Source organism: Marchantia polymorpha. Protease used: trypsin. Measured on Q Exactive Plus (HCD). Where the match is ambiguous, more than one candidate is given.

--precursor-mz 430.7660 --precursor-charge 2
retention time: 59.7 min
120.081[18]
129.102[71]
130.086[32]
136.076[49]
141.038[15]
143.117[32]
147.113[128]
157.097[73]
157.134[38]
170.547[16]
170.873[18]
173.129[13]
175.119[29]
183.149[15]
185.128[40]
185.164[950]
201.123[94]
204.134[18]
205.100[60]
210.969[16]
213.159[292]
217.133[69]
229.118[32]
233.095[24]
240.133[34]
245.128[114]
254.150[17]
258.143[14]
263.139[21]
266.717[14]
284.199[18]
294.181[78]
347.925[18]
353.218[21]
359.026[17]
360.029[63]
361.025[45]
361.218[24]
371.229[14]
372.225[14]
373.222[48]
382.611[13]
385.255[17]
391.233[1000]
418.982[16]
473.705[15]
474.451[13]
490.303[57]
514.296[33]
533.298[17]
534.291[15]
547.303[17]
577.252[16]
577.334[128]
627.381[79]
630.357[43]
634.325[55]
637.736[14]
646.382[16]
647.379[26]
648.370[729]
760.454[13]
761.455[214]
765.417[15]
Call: VLASVPFK
Estimated confidence: 99%
Alternative assignments: none in contention
Modified residues: none; Calculated mass: 859.5167 Da; Share of listed intensity explained: 79%; Cleavages seen: 7 of 7; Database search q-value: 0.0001; Precursor neutral mass: 859.517 Da
Peak annotations:
immonium F	120.08
y1-H2O	129.10
y1-NH3	130.09
y1	147.11
LA-CO internal	157.13
LA internal	185.13
a2	185.16
b2	213.16
PF-CO internal	217.13
ASV-H2O internal	240.13
PF internal	245.13
ASV internal	258.14
b3	284.20
y2	294.18
b4-H2O	353.22
b4	371.23
y7-H2O 2+	372.23
y3-H2O	373.22
y3	391.23
y4	490.30
y5	577.33
y6-H2O	630.36
y6	648.37
y7	761.46